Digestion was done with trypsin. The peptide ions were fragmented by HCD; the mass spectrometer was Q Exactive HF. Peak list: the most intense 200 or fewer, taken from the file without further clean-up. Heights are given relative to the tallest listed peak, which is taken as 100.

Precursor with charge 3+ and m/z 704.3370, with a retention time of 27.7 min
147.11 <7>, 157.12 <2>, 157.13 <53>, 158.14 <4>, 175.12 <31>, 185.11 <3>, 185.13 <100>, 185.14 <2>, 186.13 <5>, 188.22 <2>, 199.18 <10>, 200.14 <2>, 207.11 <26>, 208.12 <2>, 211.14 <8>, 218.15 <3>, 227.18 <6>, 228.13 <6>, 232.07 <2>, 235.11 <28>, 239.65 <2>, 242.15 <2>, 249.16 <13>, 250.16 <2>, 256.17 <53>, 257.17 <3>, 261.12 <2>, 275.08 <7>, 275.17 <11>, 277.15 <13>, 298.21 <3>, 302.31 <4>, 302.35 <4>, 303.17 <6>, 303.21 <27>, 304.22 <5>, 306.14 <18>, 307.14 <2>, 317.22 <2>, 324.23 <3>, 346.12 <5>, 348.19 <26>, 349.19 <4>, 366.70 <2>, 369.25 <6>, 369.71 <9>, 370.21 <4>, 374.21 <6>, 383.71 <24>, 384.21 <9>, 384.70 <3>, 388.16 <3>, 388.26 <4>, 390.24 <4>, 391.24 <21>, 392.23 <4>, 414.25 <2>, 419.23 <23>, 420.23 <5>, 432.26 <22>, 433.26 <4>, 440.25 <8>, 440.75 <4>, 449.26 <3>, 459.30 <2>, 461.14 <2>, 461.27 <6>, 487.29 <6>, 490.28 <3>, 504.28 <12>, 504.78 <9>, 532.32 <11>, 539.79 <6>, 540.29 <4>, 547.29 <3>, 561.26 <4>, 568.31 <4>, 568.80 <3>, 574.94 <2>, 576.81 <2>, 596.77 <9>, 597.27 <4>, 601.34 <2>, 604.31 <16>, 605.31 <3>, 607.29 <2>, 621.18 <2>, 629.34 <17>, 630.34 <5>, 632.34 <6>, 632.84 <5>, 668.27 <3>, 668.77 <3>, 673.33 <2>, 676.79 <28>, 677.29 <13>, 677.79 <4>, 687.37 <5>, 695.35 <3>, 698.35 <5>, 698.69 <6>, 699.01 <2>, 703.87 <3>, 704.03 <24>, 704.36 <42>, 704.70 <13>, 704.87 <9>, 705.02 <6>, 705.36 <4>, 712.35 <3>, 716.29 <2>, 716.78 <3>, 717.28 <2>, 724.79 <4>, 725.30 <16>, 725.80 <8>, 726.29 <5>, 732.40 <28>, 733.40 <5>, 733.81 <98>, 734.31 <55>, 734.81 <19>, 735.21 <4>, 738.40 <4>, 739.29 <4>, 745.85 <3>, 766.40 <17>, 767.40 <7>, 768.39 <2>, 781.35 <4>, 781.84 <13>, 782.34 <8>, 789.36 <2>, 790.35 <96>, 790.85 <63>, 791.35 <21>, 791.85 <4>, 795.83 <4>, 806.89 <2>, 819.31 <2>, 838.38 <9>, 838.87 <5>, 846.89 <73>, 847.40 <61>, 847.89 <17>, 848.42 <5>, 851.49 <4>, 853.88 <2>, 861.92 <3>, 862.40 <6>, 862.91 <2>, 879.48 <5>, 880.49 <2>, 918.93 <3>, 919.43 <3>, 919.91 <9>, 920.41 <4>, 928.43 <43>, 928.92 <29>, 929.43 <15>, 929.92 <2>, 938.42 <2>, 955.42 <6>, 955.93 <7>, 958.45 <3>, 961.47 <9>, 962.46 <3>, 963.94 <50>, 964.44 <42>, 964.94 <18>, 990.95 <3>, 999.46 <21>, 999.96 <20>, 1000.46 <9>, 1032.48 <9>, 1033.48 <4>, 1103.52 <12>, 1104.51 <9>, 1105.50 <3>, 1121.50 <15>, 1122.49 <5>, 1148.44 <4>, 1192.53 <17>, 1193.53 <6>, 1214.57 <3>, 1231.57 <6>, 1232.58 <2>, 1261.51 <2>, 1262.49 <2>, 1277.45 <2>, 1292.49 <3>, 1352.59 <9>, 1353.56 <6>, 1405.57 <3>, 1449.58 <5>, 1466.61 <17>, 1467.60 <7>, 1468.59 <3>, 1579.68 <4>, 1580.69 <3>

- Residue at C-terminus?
  That is arginine (R).

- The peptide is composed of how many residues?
  18 residues long.

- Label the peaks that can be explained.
  175.12 [y1]; 303.21 [y2]; 432.26 [y3]; 547.29 [y4]; 604.31 [y5]; 732.40 [y6]; 366.70 [y6^2]; 961.47 [y8]; 1121.50 [y9]; 561.26 [y9^2]; 1192.53 [y10]; 596.77 [y10^2]; 676.79 [y11^2]; 1466.61 [y12]; 733.81 [y12^2]; 1579.68 [y13]; 790.35 [y13^2]; 846.89 [y14^2]; 928.43 [y15^2]; 963.94 [y16^2]; 999.46 [y17^2]; 185.13 [b2]; 256.17 [b3]; 419.23 [b4]; 532.32 [b5]; 414.25 [y3-18]; 668.27 [y11-17^2]; 1449.58 [y12-17]; 725.30 [y12-17^2]; 781.35 [y13-18^2]; 781.84 [y13-17^2]; 838.38 [y14-17^2]; 919.91 [y15-17^2]; 955.42 [y16-17^2]; 990.95 [y17-17^2]; 157.13 [a2]; 391.24 [a4]; 199.18 [int. LI-28]; 200.14 [int. IN-28]; 207.11 [int. AY-28]; 227.18 [int. LI]; 228.13 [int. IN]; 232.07 [int. C[Carbamidomethyl]A]; 235.11 [int. AY]; 249.16 [int. YL-28]; 275.08 [int. NC[Carbamidomethyl]]; 277.15 [int. YL]; 306.14 [int. AAY]; 346.12 [int. NC[Carbamidomethyl]A]; 348.19 [int. AYL]; 388.16 [int. INC[Carbamidomethyl]]; 390.24 [int. YLI]; 461.14 [int. AC[Carbamidomethyl]ND]; 461.27 [int. AYLI]; 158.14 [a2+i]; 186.13 [b2+i]; 208.12 [int. AY-28+i]; 250.16 [int. YL-28+i]; 257.17 [b3+i]; 304.22 [y2+i]; 307.14 [int. AAY+i]; 349.19 [int. AYL+i]; 392.23 [a4+i]; 420.23 [b4+i]; 433.26 [y3+i]; 597.27 [y10^2+i]; 605.31 [y5+i]; 668.77 [y11-17^2+i]; 677.29 [y11^2+i]; 677.79 [y11^2+2i]; 725.80 [y12-17^2+i]; 733.40 [y6+i]; 734.31 [y12^2+i]; 734.81 [y12^2+2i]; 782.34 [y13-17^2+i]; 790.85 [y13^2+i]; 791.35 [y13^2+2i]; 791.85 [y13^2+3i]; 847.40 [y14^2+i]; 847.89 [y14^2+2i]; 920.41 [y15-17^2+i]; 928.92 [y15^2+i]; 929.43 [y15^2+2i]; 929.92 [y15^2+3i]; 955.93 [y16-17^2+i]; 964.44 [y16^2+i]; 964.94 [y16^2+2i]; 999.96 [y17^2+i]; 1000.46 [y17^2+2i]; 1122.49 [y9+i]; 1193.53 [y10+i]; 1580.69 [y13+i]

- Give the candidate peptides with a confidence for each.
  LAAYLINC[Carbamidomethyl]AC[Carbamidomethyl]NDKGDEKR 99%

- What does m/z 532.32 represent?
  The peak at m/z 532.32 is the ion b5, which here means the first 5 residues (LAAYL), charge 1+.

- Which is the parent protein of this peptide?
  Putative annexin repeat protein (QR46_3708, A0A132NQN7), residues 245 to 262; number of other genes with the same peptide: 1.

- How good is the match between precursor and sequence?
  Theoretical m/z 704.3385; mass error -2.1 ppm.